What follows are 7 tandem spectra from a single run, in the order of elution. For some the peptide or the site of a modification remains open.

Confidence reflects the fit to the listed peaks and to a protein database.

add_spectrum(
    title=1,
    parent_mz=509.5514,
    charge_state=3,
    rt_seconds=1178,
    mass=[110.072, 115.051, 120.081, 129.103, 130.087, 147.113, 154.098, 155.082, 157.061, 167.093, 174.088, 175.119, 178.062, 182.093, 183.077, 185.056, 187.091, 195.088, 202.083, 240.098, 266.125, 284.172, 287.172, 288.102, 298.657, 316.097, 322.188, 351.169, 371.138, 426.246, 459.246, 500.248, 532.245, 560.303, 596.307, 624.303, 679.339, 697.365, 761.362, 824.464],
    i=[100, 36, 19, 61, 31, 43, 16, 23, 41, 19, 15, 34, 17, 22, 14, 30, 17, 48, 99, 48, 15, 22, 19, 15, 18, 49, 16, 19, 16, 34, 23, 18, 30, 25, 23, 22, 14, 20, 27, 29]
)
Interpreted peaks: 147.113 [y(1)] | 351.169 [y(3)] | 624.303 [y(6)] | 761.362 [y(7)] | 532.245 [y(10)^2] | 202.083 [b(2)] | 129.103 [y(1)-H2O] | 130.087 [y(1)-NH3] | 287.172 [y(3)-CH4SO] | 560.303 [y(6)-CH4SO] | 697.365 [y(7)-CH4SO] | 500.248 [y(10)-CH4SO^2] | 185.056 [b(2)-NH3] | 316.097 [b(3)-NH3] | 174.088 [a(2)] | 110.072 [imm(H)]
Sequences that fit: {"SNMMSSQHSSVGM(ox)K": 0.90}

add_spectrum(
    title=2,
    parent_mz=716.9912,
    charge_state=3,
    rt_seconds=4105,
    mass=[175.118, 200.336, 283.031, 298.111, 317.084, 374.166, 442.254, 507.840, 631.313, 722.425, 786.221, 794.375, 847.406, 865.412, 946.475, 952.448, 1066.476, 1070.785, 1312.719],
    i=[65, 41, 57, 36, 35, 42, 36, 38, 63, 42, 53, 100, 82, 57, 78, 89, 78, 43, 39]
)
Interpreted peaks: 175.118 [y(1)] | 631.313 [y(5)] | 794.375 [y(6)] | 865.412 [y(7)] | 952.448 [y(8)] | 1066.476 [b(9)] | 847.406 [y(7)-H2O]
Sequences that fit: {"VNEHTLDQEMSAYNNVER": 0.90}

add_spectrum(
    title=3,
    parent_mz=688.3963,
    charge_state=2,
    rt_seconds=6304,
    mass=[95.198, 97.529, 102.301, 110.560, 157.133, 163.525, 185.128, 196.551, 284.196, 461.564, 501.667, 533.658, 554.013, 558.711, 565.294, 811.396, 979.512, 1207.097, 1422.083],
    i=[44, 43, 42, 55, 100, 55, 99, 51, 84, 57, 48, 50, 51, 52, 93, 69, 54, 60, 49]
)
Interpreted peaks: 565.294 [y(5)] | 979.512 [y(9)] | 185.128 [b(2)] | 284.196 [b(3)] | 157.133 [a(2)]
Sequences that fit: {"ALVLTVDVPYTGK": 0.90}

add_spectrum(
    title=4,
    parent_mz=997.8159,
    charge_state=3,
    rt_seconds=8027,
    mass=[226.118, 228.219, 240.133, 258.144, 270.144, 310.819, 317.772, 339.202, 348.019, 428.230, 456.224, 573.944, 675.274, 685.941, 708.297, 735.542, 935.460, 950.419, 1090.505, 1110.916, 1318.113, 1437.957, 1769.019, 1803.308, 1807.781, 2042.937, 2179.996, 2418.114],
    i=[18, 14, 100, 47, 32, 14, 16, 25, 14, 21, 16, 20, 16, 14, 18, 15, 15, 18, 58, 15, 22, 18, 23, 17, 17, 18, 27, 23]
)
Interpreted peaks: 708.297 [y(6)] | 950.419 [y(8)] | 2179.996 [y(19)] | 1090.505 [y(19)^2] | 1318.113 [y(23)^2] | 258.144 [b(3)] | 240.133 [b(3)-H2O] | 339.202 [b(4)-H2O] | 226.118 [internal-PQ] | 270.144 [internal-PAT] | 456.224 [internal-PATW]
Sequences that fit: {"GLSVPATWPQFTSSGHQFLEINSDMNK": 0.60}

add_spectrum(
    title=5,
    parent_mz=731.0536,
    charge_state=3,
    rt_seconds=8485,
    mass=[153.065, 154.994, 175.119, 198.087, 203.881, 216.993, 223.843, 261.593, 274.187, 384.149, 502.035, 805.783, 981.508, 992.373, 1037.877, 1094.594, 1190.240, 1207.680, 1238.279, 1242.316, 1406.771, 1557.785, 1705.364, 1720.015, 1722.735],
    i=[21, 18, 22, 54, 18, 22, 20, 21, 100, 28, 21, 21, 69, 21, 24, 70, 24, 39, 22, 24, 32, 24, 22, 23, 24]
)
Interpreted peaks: 175.119 [y(1)] | 274.187 [y(2)] | 981.508 [y(8)] | 1094.594 [y(9)] | 1207.680 [y(10)] | 1406.771 [y(12)] | 198.087 [b(3)-H2O] | 384.149 [b(5)-NH3]
Sequences that fit: {"GSAANVGEVAQLLDQLHVDVR": 0.90}

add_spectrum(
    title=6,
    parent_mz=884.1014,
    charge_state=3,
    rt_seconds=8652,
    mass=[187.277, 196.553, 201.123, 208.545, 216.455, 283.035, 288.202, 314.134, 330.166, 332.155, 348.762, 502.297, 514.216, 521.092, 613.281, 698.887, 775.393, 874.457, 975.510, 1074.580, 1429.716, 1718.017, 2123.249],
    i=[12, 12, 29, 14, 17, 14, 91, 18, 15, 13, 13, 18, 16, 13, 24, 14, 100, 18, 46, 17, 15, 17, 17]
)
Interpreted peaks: 288.202 [y(2)] | 502.297 [y(4)] | 775.393 [y(7)] | 874.457 [y(8)] | 975.510 [y(9)] | 1074.580 [y(10)] | 201.123 [b(2)] | 330.166 [b(3)] | 314.134 [internal-SPE] | 514.216 [internal-PESAE] | 613.281 [internal-PESAEV]
Sequences that fit: {"SIEVDFWSPESAEVVTVGTDVDIR": 0.90}

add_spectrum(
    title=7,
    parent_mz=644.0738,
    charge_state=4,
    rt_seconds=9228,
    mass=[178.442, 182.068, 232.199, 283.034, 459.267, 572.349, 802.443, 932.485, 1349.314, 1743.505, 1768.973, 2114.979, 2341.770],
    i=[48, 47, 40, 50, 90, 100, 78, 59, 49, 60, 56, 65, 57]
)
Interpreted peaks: 459.267 [y(4)] | 572.349 [y(5)] | 802.443 [y(7)] | 2114.979 [b(19)]
Sequences that fit: {"YSAMLAGFQTTINMLETELANVR": 0.60}

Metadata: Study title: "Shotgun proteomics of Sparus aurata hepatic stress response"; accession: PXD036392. The sample material stems from Sparus aurata. The digest was prepared with trypsin. The instrument used was Q Exactive.